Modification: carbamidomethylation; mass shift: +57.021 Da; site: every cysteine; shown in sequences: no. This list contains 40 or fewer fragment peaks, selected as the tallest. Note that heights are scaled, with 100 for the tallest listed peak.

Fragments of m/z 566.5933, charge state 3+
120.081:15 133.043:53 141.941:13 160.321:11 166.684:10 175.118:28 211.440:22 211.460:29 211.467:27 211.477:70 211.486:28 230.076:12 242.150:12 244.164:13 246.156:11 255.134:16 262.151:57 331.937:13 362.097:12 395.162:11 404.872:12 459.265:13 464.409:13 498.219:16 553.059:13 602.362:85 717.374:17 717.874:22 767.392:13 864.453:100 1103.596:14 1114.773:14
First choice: LQGACGSCPSSTMTLK - about even, 60%
Observed mass: 1696.758 Da
Peak annotations: 767.392 = y7; 864.453 = y8; 242.150 = b2; 133.043 = Imm-C(cam)

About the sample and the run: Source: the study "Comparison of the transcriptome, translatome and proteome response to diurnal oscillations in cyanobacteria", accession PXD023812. The sample was prepared from Synechocystis sp. PCC 6803 substr. GT-I. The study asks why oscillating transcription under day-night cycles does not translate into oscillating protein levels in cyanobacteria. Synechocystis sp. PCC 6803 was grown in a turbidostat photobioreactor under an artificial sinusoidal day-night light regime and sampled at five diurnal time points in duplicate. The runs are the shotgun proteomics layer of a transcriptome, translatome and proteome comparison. Cleavage enzyme: trypsin. The peptide ions were fragmented by HCD; the mass spectrometer was Q Exactive HF.